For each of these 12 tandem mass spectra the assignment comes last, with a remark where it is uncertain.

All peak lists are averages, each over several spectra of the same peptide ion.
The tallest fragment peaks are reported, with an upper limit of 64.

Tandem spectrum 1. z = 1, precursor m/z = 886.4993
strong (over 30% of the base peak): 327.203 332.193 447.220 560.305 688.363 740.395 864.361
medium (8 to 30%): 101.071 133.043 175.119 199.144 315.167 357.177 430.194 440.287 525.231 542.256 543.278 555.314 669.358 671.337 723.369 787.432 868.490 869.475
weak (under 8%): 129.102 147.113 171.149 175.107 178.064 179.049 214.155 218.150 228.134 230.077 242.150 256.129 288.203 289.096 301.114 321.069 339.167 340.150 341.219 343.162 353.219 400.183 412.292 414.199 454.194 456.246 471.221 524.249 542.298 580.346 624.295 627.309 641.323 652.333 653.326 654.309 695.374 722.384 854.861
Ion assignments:
  147.113 y1+
  218.150 y2+
  332.193 y3+
  447.220 y4+
  560.305 y5+
  688.363 y6+
  787.432 y7+
  199.144 b2+
  327.203 b3+
  440.287 b4+
  555.314 b5+
  669.358 b6+
  740.395 b7+
  129.102 y1-H2O+
  430.194 y4-NH3+
  542.298 y5-H2O+
  543.278 y5-NH3+
  671.337 y6-NH3+
  652.333 b6-NH3+
  722.384 b7-H2O+
  723.369 b7-NH3+
  171.149 a2+
  412.292 a4+
  868.490 precursor-H2O+
  869.475 precursor-NH3+
  214.155 int. QI-CO
  228.134 int. VQ
  230.077 int. DN
  242.150 int. QI
  301.114 int. DNA
  341.219 int. VQI
  343.162 int. IDN
  357.177 int. QID
  414.199 int. IDNA
  456.246 int. VQID
  471.221 int. QIDN
  101.071 imm Q
Peptide call: VVQIDNAK
ID confidence: 0.99
Modified residues: none

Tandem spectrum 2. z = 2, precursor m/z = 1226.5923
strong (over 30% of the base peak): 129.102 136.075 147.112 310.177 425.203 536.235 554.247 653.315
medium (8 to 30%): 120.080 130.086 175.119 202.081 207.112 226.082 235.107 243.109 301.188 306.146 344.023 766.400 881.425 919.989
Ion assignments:
  147.112 y1+
  310.177 y2+
  425.203 y3+
  554.247 y4+
  653.315 y5+
  766.400 y6+
  881.425 y7+
  129.102 y1-H2O+
  130.086 y1-NH3+
  536.235 y4-H2O+
  202.081 a3+
  136.075 imm Y
Peptide call: GDGVRLDSELRNMQDLVEDYK
ID confidence: 0.90
Modified residues: none | Protein: Keratin, type II cytoskeletal 72 (KRT72, Q14CN4)

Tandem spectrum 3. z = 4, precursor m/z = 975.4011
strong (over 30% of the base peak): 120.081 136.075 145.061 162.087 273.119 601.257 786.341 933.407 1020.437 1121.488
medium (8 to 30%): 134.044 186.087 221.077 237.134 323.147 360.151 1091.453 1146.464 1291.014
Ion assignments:
  134.044 y1+
  221.077 y2+
  601.257 y6+
  786.341 y8+
  933.407 y9+
  1020.437 y10+
  1121.488 y11+
  145.061 b2+
  273.119 b3+
  360.151 b4+
  186.087 int. GQ
  237.134 int. HV
  323.147 int. GQH
  120.081 imm F
  136.075 imm Y
Peptide call: SGQSSYGQHGTGSSQSSGC(cam)GQHESGSGPTTSFGQHVSGSD
ID confidence: 0.90
Modified residues: carbamidomethylation on C19 | Protein: Filaggrin-2 (FLG2, Q5D862)

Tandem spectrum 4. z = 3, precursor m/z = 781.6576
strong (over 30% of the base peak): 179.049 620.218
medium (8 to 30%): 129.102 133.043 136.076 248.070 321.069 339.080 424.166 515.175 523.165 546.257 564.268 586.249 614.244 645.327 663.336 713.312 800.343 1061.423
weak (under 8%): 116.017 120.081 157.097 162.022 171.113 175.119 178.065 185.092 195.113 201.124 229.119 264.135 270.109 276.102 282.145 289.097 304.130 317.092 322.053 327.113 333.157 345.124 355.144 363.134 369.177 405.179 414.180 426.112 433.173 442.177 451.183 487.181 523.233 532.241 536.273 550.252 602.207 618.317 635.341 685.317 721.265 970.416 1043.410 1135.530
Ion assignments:
  179.049 y1+
  339.080 y2+
  426.112 y3+
  523.165 y4+
  620.218 y5+
  721.265 y6+
  229.119 b2+
  550.252 b5+
  663.336 b6+
  321.069 y2-H2O+
  602.207 y5-H2O+
  369.177 b4-H2O+
  532.241 b5-H2O+
  645.327 b6-H2O+
  201.124 a2+
  635.341 a6+
  157.097 int. PS-CO
  185.092 int. PS
  195.113 int. PP
  248.070 int. SC(cam)
  264.135 int. PPS-H2O
  282.145 int. PPS
  327.113 int. PSC(cam)-H2O
  345.124 int. PSC(cam)
  355.144 int. PPC(cam)
  442.177 int. PPSC(cam)
  451.183 int. EGTY
  515.175 int. PPC(cam)C(cam)
  614.244 int. PPC(cam)C(cam)V
  713.312 int. PPC(cam)C(cam)VV
  133.043 imm C(cam)
  136.076 imm Y
Peptide call: VEGTYLPPC(cam)C(cam)VVSC(cam)TPPSC(cam)C(cam)
ID confidence: 0.90
Modified residues: carbamidomethylation on C9, carbamidomethylation on C10, carbamidomethylation on C14, carbamidomethylation on C19 and carbamidomethylation on C20 | Protein: Keratin-associated protein 1-5 (KRTAP1-5, Q9BYS1)

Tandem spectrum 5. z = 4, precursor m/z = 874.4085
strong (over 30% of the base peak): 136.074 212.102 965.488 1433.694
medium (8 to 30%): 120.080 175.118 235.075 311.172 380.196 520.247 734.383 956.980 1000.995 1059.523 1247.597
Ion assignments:
  175.118 y1+
  520.247 y6+
  734.383 y8+
  1059.523 y11+
  1247.597 y13+
  1433.694 y15+
  965.488 y20++
  1000.995 y21++
  956.980 y20-NH3++
  212.102 int. PN
  235.075 int. M(ox)S
  311.172 int. PNV
Peptide call: LLEGEESRM(ox)SGEC(cam)APNVSVSVSTSHTTISGGGSR
ID confidence: 0.60
Other candidates: something else [0.40]

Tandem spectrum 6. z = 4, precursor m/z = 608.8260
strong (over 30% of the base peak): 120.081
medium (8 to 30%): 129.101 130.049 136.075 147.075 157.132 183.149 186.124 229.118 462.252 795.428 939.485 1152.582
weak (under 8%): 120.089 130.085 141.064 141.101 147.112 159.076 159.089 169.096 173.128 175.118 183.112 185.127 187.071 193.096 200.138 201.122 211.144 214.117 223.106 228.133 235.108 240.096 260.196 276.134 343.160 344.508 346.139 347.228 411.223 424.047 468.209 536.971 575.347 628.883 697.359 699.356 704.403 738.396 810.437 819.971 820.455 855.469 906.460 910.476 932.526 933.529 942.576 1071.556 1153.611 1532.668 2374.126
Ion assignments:
  147.112 y1+
  260.196 y2+
  347.228 y3+
  462.252 y4+
  575.347 y5+
  738.396 y6+
  795.428 y7+
  214.117 b2+
  910.476 b8+
  1152.582 b10+
  129.101 y1-H2O+
  130.085 y1-NH3+
  906.460 y8-NH3+
  810.437 b14-H2O++
  186.124 a2+
  173.128 int. SL-CO
  183.112 int. SL-H2O
  183.149 int. PI-CO
  200.138 int. IN-CO
  201.122 int. SL
  211.144 int. PI
  228.133 int. IN
  229.118 int. ID
  276.134 int. FQ
  120.081 imm F
  136.075 imm Y
Peptide call: NVDTRPINLEPIFQGYIDSLK
ID confidence: 0.99
Modified residues: none

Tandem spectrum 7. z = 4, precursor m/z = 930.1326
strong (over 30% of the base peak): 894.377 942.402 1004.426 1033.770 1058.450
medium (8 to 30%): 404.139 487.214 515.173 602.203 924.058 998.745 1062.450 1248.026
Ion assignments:
  487.214 y5+
  1058.450 y10+
  894.377 y29+++
  942.402 y31+++
  1004.426 y32+++
  1062.450 y34+++
  404.139 b5+
  515.173 b6-H2O+
  602.203 b7-H2O+
Peptide call: GDSGSESSWGSSTGSSSGNHGGSGGGNGHKPGC(cam)EKPGNEA
ID confidence: 0.60
Other candidates: something else [0.40]

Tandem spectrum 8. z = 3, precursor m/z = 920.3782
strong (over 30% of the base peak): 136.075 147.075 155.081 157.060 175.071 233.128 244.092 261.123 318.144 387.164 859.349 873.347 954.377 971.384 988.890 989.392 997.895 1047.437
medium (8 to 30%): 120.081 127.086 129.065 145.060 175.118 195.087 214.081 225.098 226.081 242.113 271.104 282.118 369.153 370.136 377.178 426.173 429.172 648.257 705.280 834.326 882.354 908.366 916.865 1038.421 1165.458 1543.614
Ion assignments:
  387.164 y4+
  705.280 y8+
  834.326 y9+
  971.384 y10+
  1165.458 y12+
  1543.614 y16+
  882.354 y18++
  954.377 y20++
  997.895 y21++
  1047.437 y22++
  175.071 b2+
  145.060 y2-H2O+
  369.153 y4-H2O+
  426.173 y5-H2O+
  873.347 y18-H2O++
  916.865 y19-H2O++
  988.890 y21-H2O++
  1038.421 y22-H2O++
  157.060 b2-H2O+
  244.092 b3-H2O+
  648.257 b7-H2O+
  147.075 a2+
  127.086 int. GP-CO
  155.081 int. GP
  195.087 int. GH
  225.098 int. HS
  233.128 int. PY-CO
  242.113 int. SGP
  261.123 int. PY
  282.118 int. SGH
  318.144 int. GPY
  120.081 imm F
  136.075 imm Y
  989.392 y21-H2O++ iso1
Peptide call: SSSSGPYVSGSGYSSGFGHHESSSGHSSG
ID confidence: 0.90
Modified residues: none

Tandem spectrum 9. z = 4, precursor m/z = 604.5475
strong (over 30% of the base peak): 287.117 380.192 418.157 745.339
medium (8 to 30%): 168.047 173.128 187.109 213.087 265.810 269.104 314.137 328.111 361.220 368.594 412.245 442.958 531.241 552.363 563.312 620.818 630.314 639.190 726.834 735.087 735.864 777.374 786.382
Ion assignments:
  287.117 y2+
  418.157 y3+
  531.241 y4+
  630.314 y5+
  745.339 y6+
  380.192 b3+
  735.864 b13++
  786.382 b14++
  269.104 y2-H2O+
  620.818 b11-H2O++
  213.087 int. PD
  314.137 int. PDT
  328.111 int. PDD
Peptide call: ELHPVLKNPDDPDTVDVIMHM
ID confidence: 0.90
Modified residues: none | Protein: Filaggrin-2 (FLG2, Q5D862)

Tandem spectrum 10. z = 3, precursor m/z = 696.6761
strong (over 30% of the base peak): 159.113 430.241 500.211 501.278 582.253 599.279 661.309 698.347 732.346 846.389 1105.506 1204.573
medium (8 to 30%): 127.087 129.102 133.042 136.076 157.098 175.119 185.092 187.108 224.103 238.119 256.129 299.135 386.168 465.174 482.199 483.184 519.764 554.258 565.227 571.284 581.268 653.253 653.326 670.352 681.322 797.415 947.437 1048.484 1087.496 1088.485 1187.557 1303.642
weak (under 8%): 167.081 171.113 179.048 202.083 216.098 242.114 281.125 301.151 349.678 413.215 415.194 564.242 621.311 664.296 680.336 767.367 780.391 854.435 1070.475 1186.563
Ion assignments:
  175.119 y1+
  430.241 y4+
  501.278 y5+
  661.309 y6+
  732.346 y7+
  846.389 y8+
  947.437 y9+
  1048.484 y10+
  1105.506 y11+
  1204.573 y12+
  1303.642 y13+
  187.108 b2+
  413.215 y4-NH3+
  1087.496 y11-H2O+
  1088.485 y11-NH3+
  1186.563 y12-H2O+
  1187.557 y12-NH3+
  554.258 b6-H2O+
  767.367 b8-H2O+
  159.113 a2+
  129.102 int. VG-CO
  157.098 int. VG
  167.081 int. PS-H2O
  185.092 int. PS
  202.083 int. SN
  216.098 int. TN
  238.119 int. APS-H2O
  256.129 int. APS
  281.125 int. PSN-H2O
  299.135 int. PSN
  301.151 int. SNV
  386.168 int. PSNS
  415.194 int. NSNV
  500.211 int. PSNSN
  599.279 int. PSNSNV
  133.042 imm C(cam)
Peptide call: SVPSNSNVVVGTTNAC(cam)APSAR
ID confidence: 0.98
Modified residues: carbamidomethylation on C16 | Protein: Keratin, type II cuticular Hb6 (KRT86, O43790)

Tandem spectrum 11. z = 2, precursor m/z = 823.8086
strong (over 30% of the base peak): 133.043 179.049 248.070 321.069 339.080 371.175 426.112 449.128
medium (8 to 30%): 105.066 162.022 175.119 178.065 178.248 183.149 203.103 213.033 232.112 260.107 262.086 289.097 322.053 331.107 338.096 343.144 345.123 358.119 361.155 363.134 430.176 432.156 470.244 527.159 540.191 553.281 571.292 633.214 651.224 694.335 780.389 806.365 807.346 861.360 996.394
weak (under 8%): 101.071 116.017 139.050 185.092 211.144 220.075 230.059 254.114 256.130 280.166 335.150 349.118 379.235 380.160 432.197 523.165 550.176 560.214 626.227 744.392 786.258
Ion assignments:
  179.049 y1+
  339.080 y2+
  426.112 y3+
  527.159 y4+
  626.227 y5+
  786.258 y6+
  996.394 y8+
  203.103 b2+
  363.134 b3+
  523.165 b4+
  651.224 b5+
  861.360 b7+
  321.069 y2-H2O+
  185.092 b2-H2O+
  345.123 b3-H2O+
  633.214 b5-H2O+
  331.107 int. TSC(cam)-H2O
  343.144 int. C(cam)VT-H2O
  349.118 int. TSC(cam)
  361.155 int. C(cam)VT
  371.175 int. PIC(cam)
  449.128 int. C(cam)C(cam)Q
  470.244 int. PIC(cam)V
  550.176 int. TC(cam)C(cam)Q
  571.292 int. PIC(cam)VT
  101.071 imm Q
  133.043 imm C(cam)
Peptide call: TTC(cam)C(cam)QPIC(cam)VTSC(cam)C(cam)
ID confidence: 0.99
Modified residues: carbamidomethylation on C3, carbamidomethylation on C4, carbamidomethylation on C8, carbamidomethylation on C12 and carbamidomethylation on C13 | Protein: Keratin-associated protein 9-3 (KRTAP9-3, Q9BYQ3)

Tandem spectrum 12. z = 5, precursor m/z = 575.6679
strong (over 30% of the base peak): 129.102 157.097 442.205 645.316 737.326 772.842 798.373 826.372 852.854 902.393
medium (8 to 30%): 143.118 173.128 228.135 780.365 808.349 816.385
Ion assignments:
  645.316 y5+
  737.326 y12++
  772.842 y13++
  852.854 y14++
  902.393 y15++
  816.385 b8+
  442.205 b4-H2O+
  798.373 b8-H2O+
  129.102 int. VG-CO
  157.097 int. VG
Peptide call: ESSRPGTTVGVVC(cam)ATDRDEPDTMHTR
ID confidence: 0.60
Other candidates: something else [0.40]

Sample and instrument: The sample is from Homo sapiens. The technique used to fragment the peptides was HCD.